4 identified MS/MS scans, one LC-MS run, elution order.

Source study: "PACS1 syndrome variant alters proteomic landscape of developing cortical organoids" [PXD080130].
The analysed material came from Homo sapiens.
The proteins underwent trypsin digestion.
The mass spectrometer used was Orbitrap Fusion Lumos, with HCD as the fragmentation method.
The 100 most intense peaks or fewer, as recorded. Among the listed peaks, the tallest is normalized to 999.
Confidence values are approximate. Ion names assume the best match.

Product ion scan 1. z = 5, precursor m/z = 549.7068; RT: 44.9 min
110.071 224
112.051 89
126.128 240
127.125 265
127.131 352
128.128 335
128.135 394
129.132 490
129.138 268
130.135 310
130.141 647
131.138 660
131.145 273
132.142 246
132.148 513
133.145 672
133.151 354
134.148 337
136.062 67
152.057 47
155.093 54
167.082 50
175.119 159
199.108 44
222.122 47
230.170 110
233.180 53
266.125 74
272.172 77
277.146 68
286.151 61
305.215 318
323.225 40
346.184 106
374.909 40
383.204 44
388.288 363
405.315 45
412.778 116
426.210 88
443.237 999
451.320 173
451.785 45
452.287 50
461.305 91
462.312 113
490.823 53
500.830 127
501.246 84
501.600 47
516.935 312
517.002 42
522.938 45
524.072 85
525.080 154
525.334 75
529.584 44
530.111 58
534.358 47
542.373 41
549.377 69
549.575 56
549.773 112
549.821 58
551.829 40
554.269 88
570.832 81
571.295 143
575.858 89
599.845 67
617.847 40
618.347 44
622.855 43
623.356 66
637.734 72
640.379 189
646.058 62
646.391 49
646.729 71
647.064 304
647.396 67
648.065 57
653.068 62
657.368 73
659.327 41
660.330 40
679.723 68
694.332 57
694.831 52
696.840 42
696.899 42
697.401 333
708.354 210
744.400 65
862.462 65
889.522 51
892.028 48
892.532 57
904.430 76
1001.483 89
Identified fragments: 443.237 [y5] | 133.145 [reporter ion] | 131.138 [reporter ion] | 130.141 [reporter ion] | 132.148 [reporter ion] | 129.132 [reporter ion] | 128.135 [reporter ion] | 133.151 [reporter ion] | 127.131 [reporter ion] | 134.148 [reporter ion] | 128.128 [reporter ion] | 697.401 [b8-H3PO4(2+)] | 305.215 [whole tag] | 130.135 [reporter ion] | 131.145 [reporter ion] | 129.138 [reporter ion] | 127.125 [reporter ion] | 132.142 [reporter ion] | 126.128 [reporter ion] | 110.071 [imm. H] | 708.354 [y7] | 640.379 [b7-H3PO4(2+)] | 175.119 [y1] | 571.295 [y6] | 412.778 [b2(2+)] | 462.312 [b3(2+)] | 346.184 [y4] | 575.858 [b6-H3PO4(2+)] | 426.210 [y5-NH3] | 554.269 [y6-NH3] | 570.832 [y8(2+)] | 525.334 [b5-H3PO4(2+)] | 266.125 [int(HQ)] | 679.723 [b10(3+)] | 862.462 [y14-H3PO4(2+)] | 286.151 [y6(2+)] | 530.111 [p-H3PO4(5+)] | 490.823 [b4(2+)] | 222.122 [y5(2+)]
Call: [+304.2071]-SK[+304.2071]VGS[+79.9663]TENIK[+304.2071]HQPGGGR
Probability: 0.85
Alternatives: [+304.2071]-SK[+304.2071]VGST[+79.9663]ENIK[+304.2071]HQPGGGR 0.15
These differ only in where the modification sits.

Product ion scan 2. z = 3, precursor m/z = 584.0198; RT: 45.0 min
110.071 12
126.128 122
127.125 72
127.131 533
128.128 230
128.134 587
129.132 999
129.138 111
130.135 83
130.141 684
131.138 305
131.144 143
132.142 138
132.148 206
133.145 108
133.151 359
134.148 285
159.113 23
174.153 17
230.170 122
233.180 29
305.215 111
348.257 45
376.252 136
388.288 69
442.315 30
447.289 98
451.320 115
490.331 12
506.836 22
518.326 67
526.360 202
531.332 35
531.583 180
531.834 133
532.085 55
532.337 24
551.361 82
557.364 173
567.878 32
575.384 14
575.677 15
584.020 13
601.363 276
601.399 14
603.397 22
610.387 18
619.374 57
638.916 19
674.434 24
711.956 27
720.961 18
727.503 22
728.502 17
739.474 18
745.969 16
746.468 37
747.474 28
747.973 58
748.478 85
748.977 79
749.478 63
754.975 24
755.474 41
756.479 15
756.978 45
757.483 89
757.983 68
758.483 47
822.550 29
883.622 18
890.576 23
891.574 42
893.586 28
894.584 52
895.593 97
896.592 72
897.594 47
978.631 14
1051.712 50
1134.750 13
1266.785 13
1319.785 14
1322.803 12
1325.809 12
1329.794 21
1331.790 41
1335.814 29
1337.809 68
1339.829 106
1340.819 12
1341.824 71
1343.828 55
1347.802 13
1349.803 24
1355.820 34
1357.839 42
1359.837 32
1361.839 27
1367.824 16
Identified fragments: 129.132 [reporter ion] | 130.141 [reporter ion] | 128.134 [reporter ion] | 127.131 [reporter ion] | 133.151 [reporter ion] | 131.138 [reporter ion] | 134.148 [reporter ion] | 601.363 [b4-H3PO4] | 128.128 [reporter ion] | 132.148 [reporter ion] | 526.360 [y4(2+)] | 131.144 [reporter ion] | 132.142 [reporter ion] | 376.252 [b1] | 126.128 [reporter ion] | 451.320 [y1] | 305.215 [whole tag] | 129.138 [reporter ion] | 133.145 [reporter ion] | 447.289 [b2] | 130.135 [reporter ion] | 551.361 [p-H3PO4(3+)] | 127.125 [reporter ion] | 518.326 [b3] | 1051.712 [y4] | 348.257 [a1] | 567.878 [y5-H3PO4(2+)] | 442.315 [y2(2+)] | 603.397 [y6-H3PO4(2+)] | 638.916 [y7-H3PO4(2+)] | 883.622 [y2] | 601.399 [int(PAK[+304.2071])] | 584.020 [p(3+)] | 1134.750 [y5-H3PO4] | 490.331 [a3]
Call: [+304.2071]-AAAT[+79.9663]PAK[+304.2071]K[+304.2071]
Probability: 0.99
Alternatives: nothing close

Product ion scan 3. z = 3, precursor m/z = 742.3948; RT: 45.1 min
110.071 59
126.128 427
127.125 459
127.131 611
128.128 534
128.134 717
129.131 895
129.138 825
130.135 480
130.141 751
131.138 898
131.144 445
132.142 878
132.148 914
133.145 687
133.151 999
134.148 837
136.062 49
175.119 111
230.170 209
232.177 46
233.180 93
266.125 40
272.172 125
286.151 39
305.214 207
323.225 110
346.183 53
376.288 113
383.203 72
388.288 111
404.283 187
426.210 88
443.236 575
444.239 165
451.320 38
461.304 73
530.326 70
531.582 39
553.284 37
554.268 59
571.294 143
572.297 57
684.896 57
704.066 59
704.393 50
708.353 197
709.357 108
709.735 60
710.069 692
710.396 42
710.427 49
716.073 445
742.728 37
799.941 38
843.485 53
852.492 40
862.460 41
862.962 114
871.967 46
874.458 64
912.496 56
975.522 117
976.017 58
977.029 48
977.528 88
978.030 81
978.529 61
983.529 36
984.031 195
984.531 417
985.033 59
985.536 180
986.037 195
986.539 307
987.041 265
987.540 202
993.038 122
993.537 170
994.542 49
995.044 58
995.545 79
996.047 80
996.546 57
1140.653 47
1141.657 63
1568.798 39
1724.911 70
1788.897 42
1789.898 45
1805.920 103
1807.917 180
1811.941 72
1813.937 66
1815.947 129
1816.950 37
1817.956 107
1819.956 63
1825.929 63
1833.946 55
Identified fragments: 133.151 [reporter ion] | 132.148 [reporter ion] | 131.138 [reporter ion] | 129.131 [reporter ion] | 132.142 [reporter ion] | 134.148 [reporter ion] | 129.138 [reporter ion] | 130.141 [reporter ion] | 128.134 [reporter ion] | 133.145 [reporter ion] | 127.131 [reporter ion] | 443.236 [y5] | 128.128 [reporter ion] | 130.135 [reporter ion] | 127.125 [reporter ion] | 131.144 [reporter ion] | 126.128 [reporter ion] | 305.214 [whole tag] | 708.353 [y7] | 404.283 [b1] | 444.239 [y5 13C] | 571.294 [y6] | 376.288 [a1] | 175.119 [y1] | 709.357 [y7 13C] | 426.210 [y5-NH3] | 461.304 [b2] | 530.326 [b3-H3PO4] | 874.458 [b6-H3PO4] | 1141.657 [y8 13C] | 709.735 [p-H3PO4(3+)] | 110.071 [imm. H] | 554.268 [y6-NH3] | 572.297 [y6 13C] | 346.183 [y4] | 710.427 [b8-H3PO4(2+)] | 1140.653 [y8] | 862.460 [y14-H3PO4(2+)] | 286.151 [y6(2+)]
Call: [+304.2071]-VGS[+79.9663]TENIK[+304.2071]HQPGGGR
Probability: 0.85
Alternatives: [+304.2071]-VGST[+79.9663]ENIK[+304.2071]HQPGGGR 0.15
These differ only in where the modification sits.

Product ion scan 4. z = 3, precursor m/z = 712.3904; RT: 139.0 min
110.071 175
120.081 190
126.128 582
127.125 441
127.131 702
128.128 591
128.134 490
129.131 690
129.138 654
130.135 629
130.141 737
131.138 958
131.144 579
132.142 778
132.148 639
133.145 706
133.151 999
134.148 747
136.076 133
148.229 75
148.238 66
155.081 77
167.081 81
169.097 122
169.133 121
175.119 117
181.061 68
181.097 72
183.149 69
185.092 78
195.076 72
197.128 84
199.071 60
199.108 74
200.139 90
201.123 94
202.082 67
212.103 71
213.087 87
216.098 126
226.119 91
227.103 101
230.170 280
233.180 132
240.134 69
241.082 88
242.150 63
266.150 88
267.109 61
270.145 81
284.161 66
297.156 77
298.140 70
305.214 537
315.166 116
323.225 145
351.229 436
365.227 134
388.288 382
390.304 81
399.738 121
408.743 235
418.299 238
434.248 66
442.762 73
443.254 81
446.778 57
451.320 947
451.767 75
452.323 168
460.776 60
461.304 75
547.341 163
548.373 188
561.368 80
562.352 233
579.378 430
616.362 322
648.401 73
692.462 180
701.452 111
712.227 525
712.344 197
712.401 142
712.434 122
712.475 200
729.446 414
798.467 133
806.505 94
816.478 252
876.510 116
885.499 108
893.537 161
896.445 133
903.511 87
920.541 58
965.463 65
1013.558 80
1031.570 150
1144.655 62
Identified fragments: 133.151 [reporter ion] | 131.138 [reporter ion] | 451.320 [y1] | 132.142 [reporter ion] | 134.148 [reporter ion] | 130.141 [reporter ion] | 133.145 [reporter ion] | 127.131 [reporter ion] | 129.131 [reporter ion] | 129.138 [reporter ion] | 132.148 [reporter ion] | 130.135 [reporter ion] | 128.128 [reporter ion] | 126.128 [reporter ion] | 131.144 [reporter ion] | 305.214 [whole tag] | 128.134 [reporter ion] | 127.125 [reporter ion] | 579.378 [y2] | 729.446 [b4-H3PO4] | 616.362 [b3-H3PO4] | 816.478 [b5-H3PO4] | 418.299 [b1] | 562.352 [y2-NH3] | 692.462 [y3] | 452.323 [y1 13C] | 547.341 [b2] | 893.537 [y5] | 1031.570 [b7-H3PO4] | 896.445 [b5-H2O] | 876.510 [y5-NH3] | 315.166 [int(LSN)] | 806.505 [y4] | 903.511 [b6-H3PO4] | 390.304 [a1] | 561.368 [y2-H2O] | 297.156 [int(LSN-H2O)] | 1144.655 [b8-H3PO4]
Call: [+304.2071]-IES[+79.9663]LSSQLSNLQK[+304.2071]
Probability: 0.99
Alternatives: nothing close